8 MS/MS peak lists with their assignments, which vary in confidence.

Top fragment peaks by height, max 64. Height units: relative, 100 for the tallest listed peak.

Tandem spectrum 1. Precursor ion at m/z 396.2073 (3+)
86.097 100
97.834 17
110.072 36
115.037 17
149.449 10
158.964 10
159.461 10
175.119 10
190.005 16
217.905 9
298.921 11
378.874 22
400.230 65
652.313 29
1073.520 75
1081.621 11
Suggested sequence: LGGAVHHDPQR [medium]
Fragment matches:
175.119 → y1 +R
400.230 → y3 +PQ
652.313 → y5 +HD
1073.520 → y10
86.097 → imm L/I
110.072 → imm H

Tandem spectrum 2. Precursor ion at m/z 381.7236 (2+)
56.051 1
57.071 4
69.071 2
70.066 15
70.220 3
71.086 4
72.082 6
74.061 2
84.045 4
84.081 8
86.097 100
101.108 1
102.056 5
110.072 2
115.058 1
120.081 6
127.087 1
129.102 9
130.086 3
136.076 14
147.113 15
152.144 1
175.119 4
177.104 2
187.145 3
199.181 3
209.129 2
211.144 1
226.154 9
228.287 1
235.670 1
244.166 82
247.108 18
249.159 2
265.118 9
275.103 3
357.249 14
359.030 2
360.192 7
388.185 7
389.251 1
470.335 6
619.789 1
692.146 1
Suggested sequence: unknown

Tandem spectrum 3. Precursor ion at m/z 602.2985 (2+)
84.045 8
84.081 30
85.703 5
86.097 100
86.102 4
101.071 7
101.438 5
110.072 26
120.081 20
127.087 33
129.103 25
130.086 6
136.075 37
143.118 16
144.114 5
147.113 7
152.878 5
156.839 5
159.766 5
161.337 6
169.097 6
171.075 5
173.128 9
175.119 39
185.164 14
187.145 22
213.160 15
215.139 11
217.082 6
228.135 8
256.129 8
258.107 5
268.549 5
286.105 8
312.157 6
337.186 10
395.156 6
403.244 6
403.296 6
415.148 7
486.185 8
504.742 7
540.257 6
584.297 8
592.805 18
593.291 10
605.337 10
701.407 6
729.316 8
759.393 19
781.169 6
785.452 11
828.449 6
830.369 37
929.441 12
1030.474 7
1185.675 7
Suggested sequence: not identified

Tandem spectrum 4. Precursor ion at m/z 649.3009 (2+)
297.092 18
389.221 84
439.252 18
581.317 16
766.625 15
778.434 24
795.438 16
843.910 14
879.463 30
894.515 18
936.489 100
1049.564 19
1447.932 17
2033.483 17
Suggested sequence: unassigned

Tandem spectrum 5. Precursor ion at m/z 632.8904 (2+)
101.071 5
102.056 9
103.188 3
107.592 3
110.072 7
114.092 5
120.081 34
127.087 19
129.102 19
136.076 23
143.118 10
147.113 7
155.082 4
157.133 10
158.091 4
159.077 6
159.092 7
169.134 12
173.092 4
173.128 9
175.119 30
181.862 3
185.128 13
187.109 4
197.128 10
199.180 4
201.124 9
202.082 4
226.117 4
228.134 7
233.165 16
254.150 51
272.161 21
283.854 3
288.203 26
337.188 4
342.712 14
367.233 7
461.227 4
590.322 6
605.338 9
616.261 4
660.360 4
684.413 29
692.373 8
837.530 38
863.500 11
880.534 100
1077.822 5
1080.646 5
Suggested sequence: no reliable match

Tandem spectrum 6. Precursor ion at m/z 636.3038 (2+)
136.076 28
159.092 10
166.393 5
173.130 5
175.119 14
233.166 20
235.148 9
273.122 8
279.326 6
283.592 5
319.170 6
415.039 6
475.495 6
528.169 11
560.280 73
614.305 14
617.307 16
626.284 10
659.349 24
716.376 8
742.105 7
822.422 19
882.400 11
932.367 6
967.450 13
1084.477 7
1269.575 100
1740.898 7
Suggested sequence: not identified

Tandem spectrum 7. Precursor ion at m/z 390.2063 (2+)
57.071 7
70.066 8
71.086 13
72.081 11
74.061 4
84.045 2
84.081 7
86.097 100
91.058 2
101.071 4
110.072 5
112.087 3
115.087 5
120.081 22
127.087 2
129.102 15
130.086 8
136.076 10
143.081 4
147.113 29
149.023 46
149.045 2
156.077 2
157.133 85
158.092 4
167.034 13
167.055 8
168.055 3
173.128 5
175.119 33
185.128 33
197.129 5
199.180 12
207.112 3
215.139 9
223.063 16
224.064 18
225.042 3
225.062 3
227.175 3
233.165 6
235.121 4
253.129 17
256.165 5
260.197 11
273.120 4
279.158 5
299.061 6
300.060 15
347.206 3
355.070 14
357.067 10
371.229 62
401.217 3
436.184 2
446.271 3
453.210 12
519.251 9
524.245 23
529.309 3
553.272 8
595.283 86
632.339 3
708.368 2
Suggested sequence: ALAAYDR [fairly high]
Fragment matches:
175.119 → y1 +R
453.210 → y3 +YD
524.245 → y4 +A
595.283 → y5 +A
708.368 → y6 +L
185.128 → b2 +AL
256.165 → b3 +A
158.092 → y1-NH3
273.120 → y2-NH3
436.184 → y3-NH3
157.133 → a2
115.087 → internal-AA-CO
143.081 → internal-AA
86.097 → imm L/I
112.087 → imm R-NH3
136.076 → imm Y

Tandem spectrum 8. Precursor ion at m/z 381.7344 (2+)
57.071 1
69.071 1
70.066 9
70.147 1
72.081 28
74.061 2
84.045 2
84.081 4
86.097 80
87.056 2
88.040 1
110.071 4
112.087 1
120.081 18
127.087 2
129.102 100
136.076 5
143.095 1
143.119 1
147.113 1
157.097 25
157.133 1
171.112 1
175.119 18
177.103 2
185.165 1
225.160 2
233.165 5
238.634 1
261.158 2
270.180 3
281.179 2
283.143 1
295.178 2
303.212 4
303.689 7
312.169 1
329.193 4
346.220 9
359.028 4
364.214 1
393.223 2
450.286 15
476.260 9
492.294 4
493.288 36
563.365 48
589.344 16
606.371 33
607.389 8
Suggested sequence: none found

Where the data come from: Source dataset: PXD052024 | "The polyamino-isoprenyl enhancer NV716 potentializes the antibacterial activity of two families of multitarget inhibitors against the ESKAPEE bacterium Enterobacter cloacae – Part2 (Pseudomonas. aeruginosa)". organism=Pseudomonas aeruginosa BWHPSA046. Cleaved with trypsin. The mass spectrometer was Q Exactive Plus. Fragment peaks have been charge-reduced to 1+ wherever their charge could be determined.